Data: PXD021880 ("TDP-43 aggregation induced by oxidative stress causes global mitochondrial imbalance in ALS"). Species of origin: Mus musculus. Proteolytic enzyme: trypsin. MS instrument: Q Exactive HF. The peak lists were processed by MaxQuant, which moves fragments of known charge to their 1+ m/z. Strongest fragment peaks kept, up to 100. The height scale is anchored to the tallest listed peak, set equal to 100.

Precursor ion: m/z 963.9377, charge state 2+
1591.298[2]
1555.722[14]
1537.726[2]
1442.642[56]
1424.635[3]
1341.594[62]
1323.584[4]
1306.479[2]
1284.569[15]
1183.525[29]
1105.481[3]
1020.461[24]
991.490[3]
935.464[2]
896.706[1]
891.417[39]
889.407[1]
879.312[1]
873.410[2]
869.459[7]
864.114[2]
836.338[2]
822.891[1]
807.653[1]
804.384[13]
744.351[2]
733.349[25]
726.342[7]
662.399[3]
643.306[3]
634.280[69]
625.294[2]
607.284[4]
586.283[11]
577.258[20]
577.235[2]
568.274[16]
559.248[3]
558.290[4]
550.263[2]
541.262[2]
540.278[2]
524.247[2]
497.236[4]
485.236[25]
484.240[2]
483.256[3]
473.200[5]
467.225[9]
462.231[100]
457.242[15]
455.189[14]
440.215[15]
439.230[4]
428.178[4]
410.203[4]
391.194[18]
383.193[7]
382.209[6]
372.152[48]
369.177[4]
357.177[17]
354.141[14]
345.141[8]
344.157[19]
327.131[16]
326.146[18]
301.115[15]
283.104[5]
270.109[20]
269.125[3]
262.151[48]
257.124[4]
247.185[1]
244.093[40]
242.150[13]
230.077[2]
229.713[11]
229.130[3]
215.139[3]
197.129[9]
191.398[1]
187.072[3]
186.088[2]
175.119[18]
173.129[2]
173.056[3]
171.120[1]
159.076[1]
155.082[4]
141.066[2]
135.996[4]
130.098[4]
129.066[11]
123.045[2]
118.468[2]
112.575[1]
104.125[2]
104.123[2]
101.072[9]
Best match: no reliable match
Neutral mass: 1925.861 Da